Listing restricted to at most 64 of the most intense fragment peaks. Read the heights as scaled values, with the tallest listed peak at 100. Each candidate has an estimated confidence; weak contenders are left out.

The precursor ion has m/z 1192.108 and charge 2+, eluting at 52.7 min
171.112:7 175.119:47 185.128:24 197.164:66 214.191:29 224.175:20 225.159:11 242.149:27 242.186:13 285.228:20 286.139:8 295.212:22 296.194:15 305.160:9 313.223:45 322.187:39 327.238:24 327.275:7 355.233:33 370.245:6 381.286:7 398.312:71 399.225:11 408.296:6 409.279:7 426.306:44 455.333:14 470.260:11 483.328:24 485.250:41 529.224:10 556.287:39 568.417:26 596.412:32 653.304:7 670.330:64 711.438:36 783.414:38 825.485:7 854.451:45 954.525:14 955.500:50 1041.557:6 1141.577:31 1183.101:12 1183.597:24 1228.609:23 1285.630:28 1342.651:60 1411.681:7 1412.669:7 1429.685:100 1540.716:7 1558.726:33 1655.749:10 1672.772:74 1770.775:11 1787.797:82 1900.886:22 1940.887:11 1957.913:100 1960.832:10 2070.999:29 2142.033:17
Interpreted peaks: -
Peptide call: unidentified
Observed mass: 2382.201 Da

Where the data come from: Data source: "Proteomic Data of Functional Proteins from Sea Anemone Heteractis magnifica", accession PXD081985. Recorded for this sample: organism: Heteractis magnifica; material: tentacle tissue. The protease used was trypsin. Which instrument and fragmentation? Q Exactive and HCD.